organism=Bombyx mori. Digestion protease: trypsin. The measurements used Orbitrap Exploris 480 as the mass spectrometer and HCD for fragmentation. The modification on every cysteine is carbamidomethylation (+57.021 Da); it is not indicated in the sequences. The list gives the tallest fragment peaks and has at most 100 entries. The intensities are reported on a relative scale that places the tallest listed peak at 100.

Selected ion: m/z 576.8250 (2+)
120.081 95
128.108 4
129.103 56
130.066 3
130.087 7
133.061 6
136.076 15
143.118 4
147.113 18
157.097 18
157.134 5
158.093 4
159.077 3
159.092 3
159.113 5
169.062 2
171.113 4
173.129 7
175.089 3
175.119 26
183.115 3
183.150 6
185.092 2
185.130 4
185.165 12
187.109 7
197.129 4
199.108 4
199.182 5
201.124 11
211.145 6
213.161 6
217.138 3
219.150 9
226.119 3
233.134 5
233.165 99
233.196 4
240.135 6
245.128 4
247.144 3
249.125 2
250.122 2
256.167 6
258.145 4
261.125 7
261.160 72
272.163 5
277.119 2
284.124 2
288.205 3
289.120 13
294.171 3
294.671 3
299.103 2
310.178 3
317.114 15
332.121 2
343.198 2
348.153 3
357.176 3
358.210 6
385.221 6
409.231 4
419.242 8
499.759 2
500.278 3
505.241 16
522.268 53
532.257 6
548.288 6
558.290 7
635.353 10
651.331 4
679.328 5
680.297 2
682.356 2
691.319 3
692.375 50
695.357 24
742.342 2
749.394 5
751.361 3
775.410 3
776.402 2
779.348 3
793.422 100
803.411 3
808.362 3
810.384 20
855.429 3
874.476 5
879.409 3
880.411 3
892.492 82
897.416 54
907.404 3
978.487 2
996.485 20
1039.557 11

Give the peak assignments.
175.119 y1 +R | 522.268 y4 +PYS | 635.353 y5 +L | 692.375 y6 +G | 793.422 y7 +T | 892.492 y8 +V | 1039.557 y9 +F | 261.160 b2 +LF | 158.093 y1-NH3 | 245.128 y2-NH3 | 505.241 y4-NH3 | 775.410 y7-H2O | 776.402 y7-NH3 | 874.476 y8-H2O | 233.165 a2 | 143.118 internal-GL-CO | 159.077 internal-TG | 171.113 internal-GL | 173.129 internal-VT-CO | 183.115 internal-VT-H2O | 183.150 internal-LP-CO | 201.124 internal-VT | 211.145 internal-LP | 219.150 internal-FV-CO | 240.135 internal-VTG-H2O | 247.144 internal-FV | 258.145 internal-VTG | 261.125 internal-PY | 272.163 internal-TGL | 120.081 imm(F) | 136.076 imm(Y)

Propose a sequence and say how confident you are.
LFVTGLPYSR (confident)
Probably mixed in: GVVSDFEMLR [z=2] - 157.097 b2 | 256.167 b3 | 288.205 y2 | 343.198 b4 | 419.242 y3 | 548.288 y4 | 695.357 y5 | 810.384 y6 | 897.416 y7 | 996.485 y8